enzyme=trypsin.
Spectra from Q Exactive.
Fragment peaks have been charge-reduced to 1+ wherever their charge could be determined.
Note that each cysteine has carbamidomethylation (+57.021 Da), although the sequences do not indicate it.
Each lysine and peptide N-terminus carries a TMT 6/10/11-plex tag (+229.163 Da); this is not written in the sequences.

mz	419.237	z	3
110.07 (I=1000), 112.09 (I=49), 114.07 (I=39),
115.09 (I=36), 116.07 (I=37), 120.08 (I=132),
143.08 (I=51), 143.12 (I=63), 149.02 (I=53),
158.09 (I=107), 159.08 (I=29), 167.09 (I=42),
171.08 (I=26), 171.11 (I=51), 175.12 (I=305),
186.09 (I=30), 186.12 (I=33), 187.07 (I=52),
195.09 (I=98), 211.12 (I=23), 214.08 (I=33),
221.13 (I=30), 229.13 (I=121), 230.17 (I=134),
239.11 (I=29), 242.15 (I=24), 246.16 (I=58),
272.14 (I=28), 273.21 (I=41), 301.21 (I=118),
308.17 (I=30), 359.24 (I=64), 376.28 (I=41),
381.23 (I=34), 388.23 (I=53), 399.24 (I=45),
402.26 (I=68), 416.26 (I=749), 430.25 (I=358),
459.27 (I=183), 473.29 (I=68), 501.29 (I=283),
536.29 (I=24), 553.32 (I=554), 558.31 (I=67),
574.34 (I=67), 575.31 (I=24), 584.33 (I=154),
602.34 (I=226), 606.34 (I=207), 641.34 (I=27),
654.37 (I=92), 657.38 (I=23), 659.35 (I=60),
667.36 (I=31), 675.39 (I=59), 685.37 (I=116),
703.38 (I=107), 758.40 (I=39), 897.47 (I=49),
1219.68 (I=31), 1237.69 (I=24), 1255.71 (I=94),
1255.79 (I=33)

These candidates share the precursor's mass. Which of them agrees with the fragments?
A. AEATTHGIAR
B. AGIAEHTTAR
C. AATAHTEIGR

A fits best.

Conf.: confident, 99%
Matched peaks: {"110.07": "H immonium", "416.26": "y4", "553.32": "y5", "430.25": "b2", "175.12": "y1", "501.29": "b3", "602.34": "b4", "584.33": "b4-H2O", "230.17": "intact tag", "229.13": "y2-NH3", "301.21": "b1", "685.37": "b5-H2O", "158.09": "y1-NH3", "703.38": "b5", "195.09": "HG internal", "1255.71": "prec", "654.37": "y6", "402.26": "a2", "473.29": "a3", "574.34": "a4", "359.24": "y3", "143.12": "GI-CO internal", "675.39": "a5", "246.16": "y2", "171.11": "GI internal", "897.47": "b7", "112.09": "R-NH3 immonium", "399.24": "y4-NH3", "167.09": "HG-CO internal", "273.21": "a1", "308.17": "HGI internal", "239.11": "TH internal", "536.29": "y5-NH3", "242.15": "GIA internal", "211.12": "TH-CO internal"}